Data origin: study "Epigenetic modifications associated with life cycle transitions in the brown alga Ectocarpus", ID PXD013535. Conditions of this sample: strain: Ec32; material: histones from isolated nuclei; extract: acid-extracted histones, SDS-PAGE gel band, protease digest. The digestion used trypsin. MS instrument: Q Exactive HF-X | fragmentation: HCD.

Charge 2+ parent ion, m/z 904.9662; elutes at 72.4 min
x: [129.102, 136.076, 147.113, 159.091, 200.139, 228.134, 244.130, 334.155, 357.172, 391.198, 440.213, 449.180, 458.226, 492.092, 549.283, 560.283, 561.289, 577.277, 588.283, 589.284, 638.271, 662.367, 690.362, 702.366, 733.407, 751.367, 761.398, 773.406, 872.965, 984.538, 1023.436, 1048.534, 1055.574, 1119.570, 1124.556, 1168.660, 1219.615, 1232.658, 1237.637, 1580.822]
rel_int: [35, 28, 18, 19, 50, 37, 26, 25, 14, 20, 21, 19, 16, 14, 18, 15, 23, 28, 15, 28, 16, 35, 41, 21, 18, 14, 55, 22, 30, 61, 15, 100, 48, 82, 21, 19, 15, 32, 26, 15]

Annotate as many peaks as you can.
y1-H2O 129.102, y1 147.113, imm W 159.091, y2-H2O 200.139, b2 244.130, internal FW 334.155, b3 391.198, internal DFW 449.180, a4 549.283, b4 577.277, a5 662.367, b5 690.362, a6 733.407, y7 751.367, b6 761.398, parent-CH4SO(2+) 872.965, y10-CH4SO 984.538, y10 1048.534, y11-CH4SO 1055.574, y11 1119.570, y12-CH4SO 1168.660, y12 1232.658

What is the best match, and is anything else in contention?
KDFWIAPSILSADM(ox)AK
P(correct): 99%

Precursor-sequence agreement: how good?
Taking 904.9662 as the calculated m/z, the error equals 0.0 ppm.

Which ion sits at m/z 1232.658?
m/z: 1232.658 | Ion: y12 | Description: the last 12 residues (IAPSILSADMAK), charge 1+